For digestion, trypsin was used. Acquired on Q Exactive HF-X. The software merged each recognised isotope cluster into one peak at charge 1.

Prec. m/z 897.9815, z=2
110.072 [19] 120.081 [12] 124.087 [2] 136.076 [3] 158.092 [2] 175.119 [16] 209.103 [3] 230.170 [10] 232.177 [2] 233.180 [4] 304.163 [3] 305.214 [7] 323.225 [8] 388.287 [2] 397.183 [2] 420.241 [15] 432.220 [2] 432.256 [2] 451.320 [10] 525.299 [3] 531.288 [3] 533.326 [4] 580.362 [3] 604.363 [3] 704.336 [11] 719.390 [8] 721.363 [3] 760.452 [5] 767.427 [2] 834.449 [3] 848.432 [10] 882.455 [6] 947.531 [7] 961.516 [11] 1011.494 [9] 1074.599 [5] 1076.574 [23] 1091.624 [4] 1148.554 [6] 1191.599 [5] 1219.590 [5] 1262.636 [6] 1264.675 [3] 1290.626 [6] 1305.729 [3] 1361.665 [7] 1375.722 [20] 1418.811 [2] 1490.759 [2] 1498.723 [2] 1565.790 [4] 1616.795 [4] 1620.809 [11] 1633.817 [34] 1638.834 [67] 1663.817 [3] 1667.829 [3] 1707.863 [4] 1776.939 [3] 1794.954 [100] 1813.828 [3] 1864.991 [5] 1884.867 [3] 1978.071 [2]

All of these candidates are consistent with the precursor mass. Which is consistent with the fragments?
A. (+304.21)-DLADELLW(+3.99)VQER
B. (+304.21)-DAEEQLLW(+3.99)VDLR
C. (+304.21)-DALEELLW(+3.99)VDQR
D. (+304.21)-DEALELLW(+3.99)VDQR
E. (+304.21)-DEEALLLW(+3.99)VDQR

Answer: A

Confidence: 0.90
Peak labels: 158.092 -> y1-NH3, 175.119 -> y1, 304.163 -> y2, 305.214 -> tag ion, 420.241 -> b1, 432.220 -> y3, 531.288 -> y4, 533.326 -> b2, 604.363 -> b3, 704.336 -> y5-NH3, 719.390 -> b4, 721.363 -> y5, 834.449 -> y6, 848.432 -> b5, 947.531 -> y7, 961.516 -> b6, 1074.599 -> b7, 1076.574 -> y8, 1191.599 -> y9, 1262.636 -> y10, 1264.675 -> b8, 1375.722 -> y11, 1794.954 -> p